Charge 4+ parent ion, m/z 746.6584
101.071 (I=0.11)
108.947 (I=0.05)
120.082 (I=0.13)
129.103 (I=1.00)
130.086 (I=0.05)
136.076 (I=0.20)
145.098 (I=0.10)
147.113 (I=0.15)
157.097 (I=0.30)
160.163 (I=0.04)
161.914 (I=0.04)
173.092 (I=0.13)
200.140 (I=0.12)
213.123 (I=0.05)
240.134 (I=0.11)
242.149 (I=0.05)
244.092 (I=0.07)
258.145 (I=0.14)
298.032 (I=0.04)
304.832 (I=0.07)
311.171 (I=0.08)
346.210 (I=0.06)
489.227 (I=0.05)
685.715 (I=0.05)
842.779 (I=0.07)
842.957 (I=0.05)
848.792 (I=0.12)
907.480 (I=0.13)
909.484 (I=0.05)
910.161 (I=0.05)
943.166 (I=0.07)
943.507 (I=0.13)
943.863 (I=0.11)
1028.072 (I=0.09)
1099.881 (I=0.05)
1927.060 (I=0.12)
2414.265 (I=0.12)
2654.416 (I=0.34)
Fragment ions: 147.113: y_1+ +K; 346.210: y_3+ +QA; 842.957: y_15++; 907.480: y_16++ +E; 1927.060: y_17+ +I; 1028.072: y_18++ +K; 685.715: y_18+++; 2414.265: y_21+ +MDI; 909.484: y_24+++ +ALQ; 943.166: y_25+++ +T; 157.097: b_2+ +GV; 258.145: b_3+ +T; 130.086: y_1-NH3+; 200.140: y_2-H2O+; 240.134: b_3-H2O+; 311.171: b_4-H2O+; 129.103: a_2+; 145.098: int(TA-CO); 173.092: int(TA); 242.149: int(LQ); 101.071: immonium Q; 943.507: y_25+++ M+1
Candidate: GVTALQMDIKIEGLSREILEEALQQAK, 0.90
Modified residues: none; Precursor mass error: -0.5 ppm; Intensity explained: 68%; Cleavages seen: 9 of 26; Observed mass: 2982.604 Da; Stretches of unproven order: G1-V2, A4-Q6, M7-I9, G13-Q24, Q25-A26

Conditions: Sampled organism(s): Bacillus subtilis subsp. subtilis str. 168. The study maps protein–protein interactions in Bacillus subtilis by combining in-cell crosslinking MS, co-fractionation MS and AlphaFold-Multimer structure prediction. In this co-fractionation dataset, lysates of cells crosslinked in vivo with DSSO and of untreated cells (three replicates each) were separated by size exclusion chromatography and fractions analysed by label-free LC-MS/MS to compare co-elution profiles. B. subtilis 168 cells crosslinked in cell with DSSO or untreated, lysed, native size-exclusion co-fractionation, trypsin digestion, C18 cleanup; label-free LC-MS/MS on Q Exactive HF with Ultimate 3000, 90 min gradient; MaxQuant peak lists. Conditions of this sample: strain: 168. The digestion used trypsin.